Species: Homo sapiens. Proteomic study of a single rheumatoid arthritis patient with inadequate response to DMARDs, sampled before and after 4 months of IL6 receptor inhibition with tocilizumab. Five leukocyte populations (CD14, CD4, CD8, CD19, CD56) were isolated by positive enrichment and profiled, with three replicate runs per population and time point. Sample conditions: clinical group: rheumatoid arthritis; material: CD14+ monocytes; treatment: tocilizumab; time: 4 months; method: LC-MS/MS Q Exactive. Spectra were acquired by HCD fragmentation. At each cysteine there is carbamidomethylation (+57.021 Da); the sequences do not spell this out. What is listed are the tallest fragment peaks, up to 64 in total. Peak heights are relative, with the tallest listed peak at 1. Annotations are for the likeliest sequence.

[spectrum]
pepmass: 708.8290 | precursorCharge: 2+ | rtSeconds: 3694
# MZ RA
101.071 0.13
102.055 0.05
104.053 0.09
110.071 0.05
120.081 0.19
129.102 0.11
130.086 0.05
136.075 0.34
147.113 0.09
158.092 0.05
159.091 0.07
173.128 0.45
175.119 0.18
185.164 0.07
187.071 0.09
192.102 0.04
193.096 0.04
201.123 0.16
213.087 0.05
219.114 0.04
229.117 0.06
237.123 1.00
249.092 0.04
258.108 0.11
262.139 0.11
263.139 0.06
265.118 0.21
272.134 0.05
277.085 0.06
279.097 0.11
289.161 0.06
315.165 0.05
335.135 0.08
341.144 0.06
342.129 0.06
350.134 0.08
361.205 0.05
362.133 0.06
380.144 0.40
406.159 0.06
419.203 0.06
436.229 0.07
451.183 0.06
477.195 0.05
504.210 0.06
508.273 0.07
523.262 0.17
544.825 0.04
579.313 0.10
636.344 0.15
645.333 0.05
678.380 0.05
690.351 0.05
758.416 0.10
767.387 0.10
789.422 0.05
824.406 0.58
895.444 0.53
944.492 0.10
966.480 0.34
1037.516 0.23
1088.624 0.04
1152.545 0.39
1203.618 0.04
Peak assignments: 175.119 y1 | 289.161 y3 | 436.229 y4 | 523.262 y5 | 636.344 y6 | 767.387 y7 | 824.406 y8 | 895.444 y9 | 966.480 y10 | 1037.516 y11 | 1152.545 y12 | 265.118 b2 | 380.144 b3 | 451.183 b4 | 158.092 y1-17 | 272.134 y3-17 | 419.203 y4-17 | 362.133 b3-18 | 504.210 b5-18 | 237.123 a2 | 173.128 int(LS-28) | 187.071 int(DA) | 201.123 int(LS) | 258.108 int(DAA) | 279.097 int(YD) | 350.134 int(YDA) | 104.053 immonium M | 120.081 immonium F | 136.075 immonium Y
Shortlist: {"TYDAAAGMLSFGGR": 0.99}
Calculated monoisotopic mass: 1415.6503 Da
Mass error: -4.9 ppm
Backbone bonds with an ion: 11 of 13
Taxon: Homo sapiens
Stretches of unproven order: T1-Y2